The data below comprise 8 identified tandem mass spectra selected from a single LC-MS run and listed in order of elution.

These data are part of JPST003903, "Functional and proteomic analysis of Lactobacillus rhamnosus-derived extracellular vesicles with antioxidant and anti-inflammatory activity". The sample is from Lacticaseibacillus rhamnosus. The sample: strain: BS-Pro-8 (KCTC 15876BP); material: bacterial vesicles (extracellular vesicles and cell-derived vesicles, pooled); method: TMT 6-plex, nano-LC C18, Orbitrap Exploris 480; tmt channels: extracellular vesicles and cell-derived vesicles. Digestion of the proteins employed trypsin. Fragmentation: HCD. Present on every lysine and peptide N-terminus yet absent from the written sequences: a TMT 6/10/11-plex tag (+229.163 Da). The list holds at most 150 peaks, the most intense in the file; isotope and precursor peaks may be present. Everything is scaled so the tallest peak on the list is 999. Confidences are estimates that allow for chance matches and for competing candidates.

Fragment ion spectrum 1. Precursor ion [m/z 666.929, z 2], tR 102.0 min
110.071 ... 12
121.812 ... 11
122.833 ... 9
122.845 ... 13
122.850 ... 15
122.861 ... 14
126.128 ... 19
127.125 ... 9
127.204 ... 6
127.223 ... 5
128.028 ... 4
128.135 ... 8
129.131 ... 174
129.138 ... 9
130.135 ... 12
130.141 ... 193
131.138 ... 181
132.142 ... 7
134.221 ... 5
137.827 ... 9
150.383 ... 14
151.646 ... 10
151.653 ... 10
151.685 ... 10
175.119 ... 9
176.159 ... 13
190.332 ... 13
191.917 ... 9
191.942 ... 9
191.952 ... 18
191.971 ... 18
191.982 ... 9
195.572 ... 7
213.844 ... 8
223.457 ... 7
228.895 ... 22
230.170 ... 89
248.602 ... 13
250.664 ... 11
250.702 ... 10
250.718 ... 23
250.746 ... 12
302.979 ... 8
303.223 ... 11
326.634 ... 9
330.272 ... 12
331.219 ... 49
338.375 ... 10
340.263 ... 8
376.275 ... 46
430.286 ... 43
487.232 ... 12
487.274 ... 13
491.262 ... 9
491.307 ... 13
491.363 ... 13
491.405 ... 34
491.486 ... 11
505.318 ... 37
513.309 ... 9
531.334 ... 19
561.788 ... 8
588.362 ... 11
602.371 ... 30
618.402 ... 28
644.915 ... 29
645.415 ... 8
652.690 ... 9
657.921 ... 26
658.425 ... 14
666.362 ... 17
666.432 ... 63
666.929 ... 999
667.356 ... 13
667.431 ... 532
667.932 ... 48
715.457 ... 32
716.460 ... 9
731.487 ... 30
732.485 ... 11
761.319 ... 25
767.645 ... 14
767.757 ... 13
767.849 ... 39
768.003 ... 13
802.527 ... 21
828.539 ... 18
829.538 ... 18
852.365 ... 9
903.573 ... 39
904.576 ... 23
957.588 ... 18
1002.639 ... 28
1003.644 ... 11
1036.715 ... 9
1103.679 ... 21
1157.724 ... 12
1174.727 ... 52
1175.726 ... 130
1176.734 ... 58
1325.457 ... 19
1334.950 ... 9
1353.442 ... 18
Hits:
1) TVTALIEK: near certain
Interpreted peaks: tag reporter 126.13 | tag reporter 127.13 | tag reporter 128.14 | tag reporter 129.13 | tag reporter 129.14 | tag reporter 130.14 | tag reporter 130.14 | tag reporter 131.14 | tag reporter isotope 132.14 | intact tag 230.17 | a1 303.22 | b1 331.22 | y1 376.28 | b2 430.29 | y2 505.32 | b3 531.33 | b4 602.37 | y3 618.40 | precursor-H2O++ 657.92 | precursor-H2O++ isotope 658.43 | precursor++ 666.93 | precursor++ isotope 667.43 | precursor++ 2nd isotope 667.93 | b5 715.46 | b5 isotope 716.46 | y4 731.49 | y4 isotope 732.49 | y5 802.53 | b6 828.54 | b6 isotope 829.54 | y6 903.57 | y6 isotope 904.58 | b7 957.59 | y7 1002.64 | y7 isotope 1003.64

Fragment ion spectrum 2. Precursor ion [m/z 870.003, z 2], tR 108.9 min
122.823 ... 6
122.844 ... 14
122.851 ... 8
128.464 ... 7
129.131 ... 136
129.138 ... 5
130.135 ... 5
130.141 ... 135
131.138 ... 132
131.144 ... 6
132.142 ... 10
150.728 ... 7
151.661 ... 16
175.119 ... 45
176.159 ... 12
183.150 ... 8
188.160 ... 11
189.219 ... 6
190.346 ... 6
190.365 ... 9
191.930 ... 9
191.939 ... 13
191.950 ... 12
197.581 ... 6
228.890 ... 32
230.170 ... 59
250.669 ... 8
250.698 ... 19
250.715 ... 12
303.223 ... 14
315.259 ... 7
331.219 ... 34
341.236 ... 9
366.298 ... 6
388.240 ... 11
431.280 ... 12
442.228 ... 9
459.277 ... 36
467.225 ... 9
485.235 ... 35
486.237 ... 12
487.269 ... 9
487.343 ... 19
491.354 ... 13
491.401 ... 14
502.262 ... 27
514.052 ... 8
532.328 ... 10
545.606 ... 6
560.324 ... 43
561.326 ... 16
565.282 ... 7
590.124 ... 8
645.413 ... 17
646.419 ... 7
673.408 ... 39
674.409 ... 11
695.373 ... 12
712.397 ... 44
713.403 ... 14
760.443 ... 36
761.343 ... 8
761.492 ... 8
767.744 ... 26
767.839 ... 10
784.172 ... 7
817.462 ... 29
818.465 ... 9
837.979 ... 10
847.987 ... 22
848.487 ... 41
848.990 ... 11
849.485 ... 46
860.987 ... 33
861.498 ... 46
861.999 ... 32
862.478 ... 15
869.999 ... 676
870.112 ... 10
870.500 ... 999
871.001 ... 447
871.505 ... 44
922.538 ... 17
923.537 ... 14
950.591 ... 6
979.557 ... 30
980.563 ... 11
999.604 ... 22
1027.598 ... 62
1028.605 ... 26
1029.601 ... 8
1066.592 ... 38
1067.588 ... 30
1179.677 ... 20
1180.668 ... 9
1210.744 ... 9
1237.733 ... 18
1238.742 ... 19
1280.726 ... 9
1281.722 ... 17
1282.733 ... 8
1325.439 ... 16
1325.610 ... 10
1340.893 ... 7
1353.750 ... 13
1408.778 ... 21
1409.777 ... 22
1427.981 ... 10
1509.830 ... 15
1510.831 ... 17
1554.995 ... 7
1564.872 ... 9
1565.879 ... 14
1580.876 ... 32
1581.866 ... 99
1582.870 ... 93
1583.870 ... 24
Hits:
1) TGATISGPIPLPTER: near certain
Interpreted peaks: tag reporter 129.13 | tag reporter 129.14 | tag reporter 130.14 | tag reporter 130.14 | tag reporter 131.14 | tag reporter 131.14 | tag reporter isotope 132.14 | y1 175.12 | intact tag 230.17 | a1 303.22 | b1 331.22 | b2 388.24 | a3 431.28 | b3 459.28 | y4-NH3 485.24 | y4-NH3 isotope 486.24 | y4 502.26 | a4 532.33 | b4 560.32 | b4 isotope 561.33 | a5 645.41 | a5 isotope 646.42 | b5 673.41 | b5 isotope 674.41 | y6-NH3 695.37 | y6 712.40 | y6 isotope 713.40 | b6 760.44 | b7 817.46 | b7 isotope 818.47 | precursor-H2O++ 860.99 | precursor++ 870.00 | precursor++ isotope 870.50 | precursor++ 2nd isotope 871.00 | precursor++ 3rd isotope 871.51 | y8 922.54 | y8 isotope 923.54 | y9 979.56 | y9 isotope 980.56 | a9 999.60 | b9 1027.60 | b9 isotope 1028.61 | b9 2nd isotope 1029.60 | y10 1066.59 | y10 isotope 1067.59 | y11 1179.68 | b11 1237.73 | b11 isotope 1238.74 | y12 1280.73 | y14 1408.78 | y14 isotope 1409.78 | b14 1564.87 | b14 isotope 1565.88

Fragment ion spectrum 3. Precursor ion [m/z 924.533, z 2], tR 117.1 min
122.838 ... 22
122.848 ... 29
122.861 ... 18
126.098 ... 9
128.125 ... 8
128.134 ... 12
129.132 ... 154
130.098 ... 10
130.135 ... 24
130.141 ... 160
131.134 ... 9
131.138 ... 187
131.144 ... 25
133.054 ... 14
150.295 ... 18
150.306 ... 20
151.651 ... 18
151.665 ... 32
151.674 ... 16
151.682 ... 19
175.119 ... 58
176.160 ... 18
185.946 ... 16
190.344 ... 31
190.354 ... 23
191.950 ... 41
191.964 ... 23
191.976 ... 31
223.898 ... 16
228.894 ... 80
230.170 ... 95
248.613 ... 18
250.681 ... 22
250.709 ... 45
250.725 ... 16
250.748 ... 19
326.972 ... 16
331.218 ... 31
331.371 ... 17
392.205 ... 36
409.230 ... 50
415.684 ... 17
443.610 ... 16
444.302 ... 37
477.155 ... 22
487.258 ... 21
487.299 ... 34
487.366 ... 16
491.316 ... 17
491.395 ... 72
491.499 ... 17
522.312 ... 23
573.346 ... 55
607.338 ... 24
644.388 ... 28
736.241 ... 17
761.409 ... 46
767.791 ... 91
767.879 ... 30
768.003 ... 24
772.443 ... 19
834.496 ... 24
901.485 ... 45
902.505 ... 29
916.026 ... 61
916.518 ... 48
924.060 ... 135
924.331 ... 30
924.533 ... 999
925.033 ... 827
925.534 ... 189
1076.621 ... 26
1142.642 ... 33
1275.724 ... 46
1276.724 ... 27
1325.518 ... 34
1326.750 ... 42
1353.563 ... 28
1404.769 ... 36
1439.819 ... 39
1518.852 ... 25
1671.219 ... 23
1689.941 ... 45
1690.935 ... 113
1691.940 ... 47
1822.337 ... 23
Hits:
1) TLEAQEIQAILPHR: near certain
Interpreted peaks: tag reporter 128.13 | tag reporter 128.13 | tag reporter 129.13 | tag reporter 130.14 | tag reporter 130.14 | tag reporter 131.13 | tag reporter 131.14 | tag reporter 131.14 | y1 175.12 | intact tag 230.17 | b1 331.22 | y3-NH3 392.21 | y3 409.23 | b2 444.30 | y4 522.31 | b3 573.35 | b4 644.39 | b5 772.44 | y7 834.50 | b6 901.49 | precursor-NH3++ 916.03 | precursor++ 924.53 | precursor++ isotope 925.03 | precursor++ 2nd isotope 925.53 | y9 1076.62 | b8 1142.64 | y11 1275.72 | y11 isotope 1276.72 | b10 1326.75 | y12 1404.77 | b11 1439.82

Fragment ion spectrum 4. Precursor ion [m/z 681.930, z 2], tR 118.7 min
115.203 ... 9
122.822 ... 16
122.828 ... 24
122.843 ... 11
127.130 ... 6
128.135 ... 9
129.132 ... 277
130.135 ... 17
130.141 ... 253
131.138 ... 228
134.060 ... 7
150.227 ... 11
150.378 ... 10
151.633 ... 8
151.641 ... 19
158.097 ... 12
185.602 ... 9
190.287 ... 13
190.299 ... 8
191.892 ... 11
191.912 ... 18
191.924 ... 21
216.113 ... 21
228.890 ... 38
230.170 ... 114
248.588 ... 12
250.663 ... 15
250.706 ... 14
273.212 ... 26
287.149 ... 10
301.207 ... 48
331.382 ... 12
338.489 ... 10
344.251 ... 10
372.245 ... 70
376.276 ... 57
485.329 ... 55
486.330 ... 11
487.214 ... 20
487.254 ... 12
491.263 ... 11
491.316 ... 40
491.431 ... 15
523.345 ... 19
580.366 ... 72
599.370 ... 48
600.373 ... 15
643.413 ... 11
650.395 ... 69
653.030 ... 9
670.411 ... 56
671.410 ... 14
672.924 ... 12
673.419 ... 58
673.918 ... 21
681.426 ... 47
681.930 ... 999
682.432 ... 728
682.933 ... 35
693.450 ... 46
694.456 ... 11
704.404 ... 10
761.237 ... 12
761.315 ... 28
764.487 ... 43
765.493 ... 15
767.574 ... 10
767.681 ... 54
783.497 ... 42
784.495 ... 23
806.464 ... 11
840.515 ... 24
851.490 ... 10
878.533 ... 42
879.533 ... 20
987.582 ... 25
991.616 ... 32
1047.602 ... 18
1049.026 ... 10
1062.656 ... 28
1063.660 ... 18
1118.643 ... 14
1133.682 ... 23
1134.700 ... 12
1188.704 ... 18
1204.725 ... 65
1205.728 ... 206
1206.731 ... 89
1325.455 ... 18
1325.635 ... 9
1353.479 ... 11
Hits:
1) AALNALGFK: near certain
Interpreted peaks: tag reporter 127.13 | tag reporter 128.14 | tag reporter 129.13 | tag reporter 130.14 | tag reporter 130.14 | tag reporter 131.14 | intact tag 230.17 | a1 273.21 | b1 301.21 | a2 344.25 | b2 372.25 | y1 376.28 | b3 485.33 | b3 isotope 486.33 | y2 523.35 | y3 580.37 | b4 599.37 | b4 isotope 600.37 | b5 670.41 | b5 isotope 671.41 | precursor-H2O++ 672.92 | precursor-NH3++ 673.42 | precursor-NH3++ isotope 673.92 | precursor++ 681.93 | precursor++ isotope 682.43 | precursor++ 2nd isotope 682.93 | y4 693.45 | y4 isotope 694.46 | y5 764.49 | y5 isotope 765.49 | b6 783.50 | b6 isotope 784.50 | b7 840.52 | y6 878.53 | y6 isotope 879.53 | b8 987.58 | y7 991.62 | y8 1062.66 | y8 isotope 1063.66

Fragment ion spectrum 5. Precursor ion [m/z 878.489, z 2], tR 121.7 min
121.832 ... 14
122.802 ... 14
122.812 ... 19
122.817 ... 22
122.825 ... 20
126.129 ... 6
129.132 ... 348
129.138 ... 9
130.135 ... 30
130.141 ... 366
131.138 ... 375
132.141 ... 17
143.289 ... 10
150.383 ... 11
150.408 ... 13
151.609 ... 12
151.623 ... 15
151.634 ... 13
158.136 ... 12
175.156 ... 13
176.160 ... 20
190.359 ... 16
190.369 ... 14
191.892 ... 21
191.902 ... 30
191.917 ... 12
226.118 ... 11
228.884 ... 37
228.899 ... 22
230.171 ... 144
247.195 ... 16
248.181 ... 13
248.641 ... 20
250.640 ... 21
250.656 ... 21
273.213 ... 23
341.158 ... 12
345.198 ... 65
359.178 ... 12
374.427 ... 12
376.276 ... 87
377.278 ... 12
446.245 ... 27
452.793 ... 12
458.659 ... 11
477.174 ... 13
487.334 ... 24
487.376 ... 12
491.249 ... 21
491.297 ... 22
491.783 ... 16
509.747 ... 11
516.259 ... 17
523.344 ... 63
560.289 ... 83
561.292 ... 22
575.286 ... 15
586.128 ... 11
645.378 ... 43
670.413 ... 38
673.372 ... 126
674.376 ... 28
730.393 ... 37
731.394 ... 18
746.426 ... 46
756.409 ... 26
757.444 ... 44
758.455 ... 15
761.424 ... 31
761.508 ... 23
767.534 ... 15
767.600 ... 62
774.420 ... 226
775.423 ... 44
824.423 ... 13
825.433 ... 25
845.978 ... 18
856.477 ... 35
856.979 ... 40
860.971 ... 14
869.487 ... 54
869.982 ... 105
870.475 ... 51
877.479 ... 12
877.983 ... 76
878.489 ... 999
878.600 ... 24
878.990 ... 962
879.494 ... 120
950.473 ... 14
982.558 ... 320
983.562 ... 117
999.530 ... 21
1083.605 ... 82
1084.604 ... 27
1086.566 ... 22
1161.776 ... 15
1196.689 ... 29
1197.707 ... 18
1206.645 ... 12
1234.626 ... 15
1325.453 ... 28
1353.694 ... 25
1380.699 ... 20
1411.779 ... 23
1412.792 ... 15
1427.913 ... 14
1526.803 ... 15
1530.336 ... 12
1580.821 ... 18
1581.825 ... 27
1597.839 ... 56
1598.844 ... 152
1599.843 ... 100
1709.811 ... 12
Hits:
1) DTNLTPQSFFK: near certain
Interpreted peaks: tag reporter 126.13 | tag reporter 129.13 | tag reporter 129.14 | tag reporter 130.14 | tag reporter 130.14 | tag reporter 131.14 | tag reporter isotope 132.14 | internal PQ 226.12 | intact tag 230.17 | b1 345.20 | y1 376.28 | y1 isotope 377.28 | b2 446.25 | y6++ 491.78 | y2 523.34 | b3 560.29 | b3 isotope 561.29 | a4 645.38 | y3 670.41 | b4 673.37 | b4 isotope 674.38 | a5 746.43 | b5-H2O 756.41 | y4 757.44 | b5 774.42 | b5 isotope 775.42 | precursor-H2O++ 869.49 | precursor-NH3++ 869.98 | precursor++ 878.49 | precursor++ isotope 878.99 | precursor++ 2nd isotope 879.49 | y6 982.56 | y6 isotope 983.56 | b7 999.53 | y7 1083.61 | y7 isotope 1084.60 | b8 1086.57 | y8 1196.69 | b10 1380.70 | y10 1411.78 | y10 isotope 1412.79

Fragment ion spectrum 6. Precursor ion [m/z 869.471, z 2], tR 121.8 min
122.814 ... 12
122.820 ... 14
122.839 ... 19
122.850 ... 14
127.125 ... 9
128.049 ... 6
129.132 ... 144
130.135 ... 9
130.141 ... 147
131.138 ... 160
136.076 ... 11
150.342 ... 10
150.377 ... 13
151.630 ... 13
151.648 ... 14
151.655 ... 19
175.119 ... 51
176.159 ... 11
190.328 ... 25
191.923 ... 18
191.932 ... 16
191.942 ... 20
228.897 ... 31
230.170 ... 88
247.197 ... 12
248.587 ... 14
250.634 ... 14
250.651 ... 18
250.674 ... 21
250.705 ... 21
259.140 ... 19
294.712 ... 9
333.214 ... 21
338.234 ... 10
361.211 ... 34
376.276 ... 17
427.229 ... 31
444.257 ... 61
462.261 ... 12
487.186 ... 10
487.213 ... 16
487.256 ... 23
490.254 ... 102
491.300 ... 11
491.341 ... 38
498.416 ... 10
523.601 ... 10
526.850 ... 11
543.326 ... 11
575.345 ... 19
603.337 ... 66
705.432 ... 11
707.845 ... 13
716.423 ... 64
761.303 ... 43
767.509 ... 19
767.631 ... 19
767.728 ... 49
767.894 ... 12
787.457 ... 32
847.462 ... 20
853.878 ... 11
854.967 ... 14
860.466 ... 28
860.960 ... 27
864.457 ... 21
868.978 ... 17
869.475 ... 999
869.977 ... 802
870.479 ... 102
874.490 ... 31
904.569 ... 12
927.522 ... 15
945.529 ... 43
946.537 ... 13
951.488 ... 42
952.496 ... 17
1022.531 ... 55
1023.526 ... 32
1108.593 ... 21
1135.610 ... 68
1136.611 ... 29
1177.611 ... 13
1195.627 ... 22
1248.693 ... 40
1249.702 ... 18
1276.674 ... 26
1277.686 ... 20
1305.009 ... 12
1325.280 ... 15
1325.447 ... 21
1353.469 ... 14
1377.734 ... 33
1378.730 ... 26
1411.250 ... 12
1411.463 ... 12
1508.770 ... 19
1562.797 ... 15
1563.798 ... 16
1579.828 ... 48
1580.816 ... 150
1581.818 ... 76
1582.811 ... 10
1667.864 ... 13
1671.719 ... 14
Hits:
1) MEILASAYSVPATR: near certain
Interpreted peaks: tag reporter 127.13 | tag reporter 129.13 | tag reporter 130.14 | tag reporter 130.14 | tag reporter 131.14 | immonium Y 136.08 | y1 175.12 | intact tag 230.17 | y2-NH3 259.14 | a1 333.21 | b1 361.21 | y4-NH3 427.23 | y4 444.26 | a2 462.26 | b2 490.25 | y5 543.33 | a3 575.35 | b3 603.34 | b4 716.42 | b5 787.46 | precursor-H2O++ 860.47 | y8 864.46 | precursor++ 869.48 | precursor++ isotope 869.98 | precursor++ 2nd isotope 870.48 | b6 874.49 | b7-H2O 927.52 | b7 945.53 | b7 isotope 946.54 | y9 951.49 | y9 isotope 952.50 | y10 1022.53 | b8 1108.59 | y11 1135.61 | y11 isotope 1136.61 | b9-H2O 1177.61 | b9 1195.63 | y12 1248.69 | y12 isotope 1249.70 | b10-H2O 1276.67 | b10-H2O isotope 1277.69 | y13 1377.73 | y13 isotope 1378.73

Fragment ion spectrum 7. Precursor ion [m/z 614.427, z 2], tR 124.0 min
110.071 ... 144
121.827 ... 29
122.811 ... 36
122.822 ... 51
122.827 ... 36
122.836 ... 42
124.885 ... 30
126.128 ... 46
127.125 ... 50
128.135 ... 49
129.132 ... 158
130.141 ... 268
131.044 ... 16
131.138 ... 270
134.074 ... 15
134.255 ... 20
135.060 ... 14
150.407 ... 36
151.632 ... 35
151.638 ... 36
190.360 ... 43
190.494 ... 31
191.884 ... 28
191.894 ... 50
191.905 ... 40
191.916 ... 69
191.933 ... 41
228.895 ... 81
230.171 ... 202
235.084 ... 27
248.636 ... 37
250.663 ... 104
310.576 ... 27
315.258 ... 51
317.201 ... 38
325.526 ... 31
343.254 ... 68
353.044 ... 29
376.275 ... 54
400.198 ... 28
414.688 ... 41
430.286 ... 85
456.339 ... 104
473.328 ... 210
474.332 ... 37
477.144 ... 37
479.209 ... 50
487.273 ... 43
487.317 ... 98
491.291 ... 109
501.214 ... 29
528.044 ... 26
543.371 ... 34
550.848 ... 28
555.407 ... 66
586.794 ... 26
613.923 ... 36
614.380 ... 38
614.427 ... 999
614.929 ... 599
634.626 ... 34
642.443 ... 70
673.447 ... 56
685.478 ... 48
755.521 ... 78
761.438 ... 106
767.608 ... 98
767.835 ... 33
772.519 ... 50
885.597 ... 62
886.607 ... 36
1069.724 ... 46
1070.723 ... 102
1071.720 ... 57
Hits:
1) LLVSLPK: near certain
Interpreted peaks: tag reporter 126.13 | tag reporter 127.13 | tag reporter 128.14 | tag reporter 129.13 | tag reporter 130.14 | tag reporter 131.14 | intact tag 230.17 | a1 315.26 | b1 343.25 | y1 376.28 | b2 456.34 | y2 473.33 | y2 isotope 474.33 | b3 555.41 | precursor++ 614.43 | precursor++ isotope 614.93 | b4 642.44 | y4 673.45 | b5 755.52 | y5 772.52 | y6 885.60 | y6 isotope 886.61

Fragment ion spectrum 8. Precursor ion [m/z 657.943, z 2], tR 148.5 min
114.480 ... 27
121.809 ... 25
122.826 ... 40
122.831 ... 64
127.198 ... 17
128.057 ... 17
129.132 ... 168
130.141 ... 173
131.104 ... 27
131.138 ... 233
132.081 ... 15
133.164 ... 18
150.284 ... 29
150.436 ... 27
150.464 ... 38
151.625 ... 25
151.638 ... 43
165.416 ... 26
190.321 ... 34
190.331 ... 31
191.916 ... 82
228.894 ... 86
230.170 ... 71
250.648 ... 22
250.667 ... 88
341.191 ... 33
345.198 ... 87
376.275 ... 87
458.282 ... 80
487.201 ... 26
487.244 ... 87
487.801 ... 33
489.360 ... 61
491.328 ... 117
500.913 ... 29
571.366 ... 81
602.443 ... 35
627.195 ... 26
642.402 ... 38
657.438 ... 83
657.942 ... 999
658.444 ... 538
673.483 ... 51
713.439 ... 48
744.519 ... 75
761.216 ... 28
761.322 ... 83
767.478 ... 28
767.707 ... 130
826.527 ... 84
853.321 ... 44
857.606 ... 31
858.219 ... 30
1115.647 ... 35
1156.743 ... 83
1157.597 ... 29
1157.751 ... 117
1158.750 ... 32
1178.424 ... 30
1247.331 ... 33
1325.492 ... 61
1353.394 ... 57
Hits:
1) DILAAILK: near certain
Interpreted peaks: tag reporter 129.13 | tag reporter 130.14 | tag reporter 131.14 | intact tag 230.17 | b1 345.20 | y1 376.28 | b2 458.28 | y2 489.36 | b3 571.37 | y3 602.44 | b4 642.40 | precursor++ 657.94 | precursor++ isotope 658.44 | y4 673.48 | b5 713.44 | y5 744.52 | b6 826.53 | y6 857.61